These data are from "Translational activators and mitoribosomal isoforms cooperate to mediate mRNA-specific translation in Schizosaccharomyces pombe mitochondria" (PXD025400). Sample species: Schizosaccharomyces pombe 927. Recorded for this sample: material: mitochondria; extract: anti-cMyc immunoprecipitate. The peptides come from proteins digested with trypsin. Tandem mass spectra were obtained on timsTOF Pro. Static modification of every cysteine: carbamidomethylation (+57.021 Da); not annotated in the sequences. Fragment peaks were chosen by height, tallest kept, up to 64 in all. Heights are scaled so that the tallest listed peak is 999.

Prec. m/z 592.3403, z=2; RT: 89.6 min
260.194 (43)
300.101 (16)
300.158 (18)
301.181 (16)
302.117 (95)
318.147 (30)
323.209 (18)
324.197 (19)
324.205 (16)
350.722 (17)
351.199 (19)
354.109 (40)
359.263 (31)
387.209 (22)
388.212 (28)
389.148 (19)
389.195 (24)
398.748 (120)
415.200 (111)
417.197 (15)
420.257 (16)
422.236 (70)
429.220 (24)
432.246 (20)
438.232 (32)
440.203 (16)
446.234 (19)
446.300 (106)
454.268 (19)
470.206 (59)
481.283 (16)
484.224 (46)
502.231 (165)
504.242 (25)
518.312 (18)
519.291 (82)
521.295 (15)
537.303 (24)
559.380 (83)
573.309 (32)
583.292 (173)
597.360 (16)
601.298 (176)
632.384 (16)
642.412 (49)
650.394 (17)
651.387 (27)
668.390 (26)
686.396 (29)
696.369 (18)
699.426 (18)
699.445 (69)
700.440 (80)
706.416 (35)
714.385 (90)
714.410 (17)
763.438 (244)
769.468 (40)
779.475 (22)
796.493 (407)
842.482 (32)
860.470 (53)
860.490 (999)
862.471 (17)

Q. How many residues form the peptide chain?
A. Length: 11 residues.

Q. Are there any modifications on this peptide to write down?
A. Affirmative: cyclisation to pyroglutamate on the N-terminus and oxidation on M6.

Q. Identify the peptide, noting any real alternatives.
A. (pyro)-QLVPGM(ox)LSVLK
Match confidence: 0.99

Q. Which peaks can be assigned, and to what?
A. 860.490 = y8 | 796.493 = y8-CH4SO | 763.438 = y7 | 601.298 = int. PGM(ox)LSV | 502.231 = int. PGM(ox)LS | 415.200 = int. PGM(ox)L | 446.300 = y4 | 302.117 = int. PGM(ox) | 559.380 = y5 | 422.236 = y8-NH3^2+ | 260.194 = y2 | 706.416 = y6 | 842.482 = y8-H2O | 359.263 = y3 | 318.147 = int. GM(ox)L | 324.197 = b3